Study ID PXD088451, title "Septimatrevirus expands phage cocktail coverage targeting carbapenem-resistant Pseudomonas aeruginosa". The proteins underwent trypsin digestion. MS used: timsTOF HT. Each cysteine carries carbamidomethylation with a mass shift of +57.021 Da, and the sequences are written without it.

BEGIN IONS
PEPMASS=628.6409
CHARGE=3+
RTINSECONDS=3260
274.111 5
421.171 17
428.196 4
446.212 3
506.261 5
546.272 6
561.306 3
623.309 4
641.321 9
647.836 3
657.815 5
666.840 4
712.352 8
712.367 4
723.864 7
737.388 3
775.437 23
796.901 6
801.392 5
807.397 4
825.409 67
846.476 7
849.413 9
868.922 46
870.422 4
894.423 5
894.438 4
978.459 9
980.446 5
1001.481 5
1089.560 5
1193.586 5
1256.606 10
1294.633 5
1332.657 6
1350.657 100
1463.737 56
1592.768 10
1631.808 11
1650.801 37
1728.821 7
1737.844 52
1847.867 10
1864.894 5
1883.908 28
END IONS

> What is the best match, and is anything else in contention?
{"FSGEIGTTIEHAGHGGWK": "almost certain"}

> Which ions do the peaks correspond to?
[(1350.657, "y13"), (825.409, "y16^2"), (1463.737, "y14"), (868.922, "y17^2"), (1883.908, "prec"), (421.171, "b4"), (1631.808, "y16-H2O"), (1592.768, "y15"), (849.413, "y8"), (641.321, "y6"), (978.459, "y9"), (712.352, "y7"), (723.864, "y14-NH3^2"), (1332.657, "y13-H2O"), (546.272, "y10^2"), (796.901, "y15^2")]

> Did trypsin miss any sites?
No site was missed.